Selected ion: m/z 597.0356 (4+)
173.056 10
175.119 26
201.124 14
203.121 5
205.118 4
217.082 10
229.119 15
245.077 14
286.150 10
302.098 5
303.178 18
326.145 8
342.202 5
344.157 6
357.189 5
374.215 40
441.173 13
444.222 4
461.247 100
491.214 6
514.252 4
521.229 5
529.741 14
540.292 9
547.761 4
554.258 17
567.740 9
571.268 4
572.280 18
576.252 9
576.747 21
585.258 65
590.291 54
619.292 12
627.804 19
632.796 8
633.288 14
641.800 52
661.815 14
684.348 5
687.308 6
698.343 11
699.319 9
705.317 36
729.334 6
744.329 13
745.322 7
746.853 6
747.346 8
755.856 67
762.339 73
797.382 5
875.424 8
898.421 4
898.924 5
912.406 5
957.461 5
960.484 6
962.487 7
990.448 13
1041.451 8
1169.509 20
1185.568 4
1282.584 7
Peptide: STHDIKDDEQILDLGDESAQR
Conf.: 0.99
Precursor mass error: +1.7 ppm; Share of listed intensity explained: 85%; Bond coverage: 17 of 20; From protein: Phosphoglycerate kinase (pgk, Q7N7Z5); Protein positions: 273-293; Organism: Photorhabdus laumondii; Precursor neutral mass: 2384.113 Da
Peak assignments: 173.056 is int. GD, 175.119 is y1, 201.124 is int. DI-CO, 217.082 is int. ES, 229.119 is int. DI, 245.077 is int. DE, 286.150 is y2-NH3, 302.098 is int. GDE, 303.178 is y2, 326.145 is b3, 342.202 is int. ILD, 344.157 is y6-H2O++, 357.189 is y3-NH3, 374.215 is y3, 441.173 is b4, 444.222 is y4-NH3, 461.247 is y4, 521.229 is b9++, 554.258 is b5, 572.280 is y5-H2O, 576.252 is b10-H2O++, 576.747 is b10-NH3++, 585.258 is b10++, 590.291 is y5, 632.796 is b11-H2O++, 633.288 is b11-NH3++, 641.800 is b11++, 698.343 is b12++, 705.317 is y6, 744.329 is y7-H2O, 745.322 is y7-H2O isotope, 746.853 is b13-H2O++, 747.346 is b13-NH3++, 755.856 is b13++, 762.339 is y7, 797.382 is b7, 875.424 is y8, 898.421 is b16++, 898.924 is b16++ isotope, 912.406 is b8, 990.448 is y9, 1041.451 is b9, 1169.509 is b10, 1282.584 is b11

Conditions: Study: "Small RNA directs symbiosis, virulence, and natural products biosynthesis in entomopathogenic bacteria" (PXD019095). The sample analysed here came from Photorhabdus laumondii. Digestion protease: trypsin. Tandem mass spectra were obtained on Q Exactive.